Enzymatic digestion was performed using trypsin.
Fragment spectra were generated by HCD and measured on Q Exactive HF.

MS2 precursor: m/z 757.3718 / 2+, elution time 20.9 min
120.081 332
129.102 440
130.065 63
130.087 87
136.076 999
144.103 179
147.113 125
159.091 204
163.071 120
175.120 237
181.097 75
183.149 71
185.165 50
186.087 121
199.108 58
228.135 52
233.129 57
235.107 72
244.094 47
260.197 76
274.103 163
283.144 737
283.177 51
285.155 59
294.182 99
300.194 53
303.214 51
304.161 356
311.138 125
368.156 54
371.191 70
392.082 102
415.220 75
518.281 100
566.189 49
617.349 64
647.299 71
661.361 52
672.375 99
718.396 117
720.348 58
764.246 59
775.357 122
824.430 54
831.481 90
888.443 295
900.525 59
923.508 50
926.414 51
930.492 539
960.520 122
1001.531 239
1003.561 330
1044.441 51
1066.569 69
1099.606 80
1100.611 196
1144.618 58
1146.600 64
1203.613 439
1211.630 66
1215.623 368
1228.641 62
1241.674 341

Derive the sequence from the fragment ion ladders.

Precursor neutral mass is 1512.729 Da (m/z 757.3718, charge state 2+).

Series: y; read from: C-terminus; start: water plus a proton (19.018):
y1 147.113: +128.095 = K
y2 260.197: +113.084 = L/I
y4 518.281: +258.084 = tentatively E + E
y5 617.349: +99.068 = V
y6 718.396: +101.047 = T
y7 831.481: +113.085 = L/I
y8 960.520: +129.039 = E
y? 1146.600: +186.080 = possibly W, or A + D, or E + G (order not shown)
y? 1203.613: +57.013 = G
From the end of the y ladder to the whole peptide (MH+): 310.12 = possibly F + Y (order not shown)

b series from the N-terminal end, starting value H+ (1.007):
b2 311.138: +310.131 = possibly F + Y (order not shown)
b3 368.156: +57.018 = G

The steps fix (310.131 Da)G(186.080 Da)ELTV(258.084 Da)LK, where a mass stands for residues that they leave open. I and L are not distinguished.

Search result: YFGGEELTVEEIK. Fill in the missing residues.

310.131: YF, 310.132 by calculation
186.080: GE, 186.064 by calculation
258.084: EE, 258.085 by calculation
Its calculated mass is 1512.735 Da, and the precursor gives 1512.729.

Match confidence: confident
Fragment matches: 136.08 [immonium Y], 283.14 [a2], 129.10 [y1-H2O], 1203.61 [y11], 120.08 [immonium F], 147.11 [y1], 311.14 [b2], 960.52 [y8], 718.40 [y6], 518.28 [y4], 831.48 [y7], 130.09 [y1-NH3], 260.20 [y2], 617.35 [y5], 1146.60 [y10], 368.16 [b3], 244.09 [int GGE]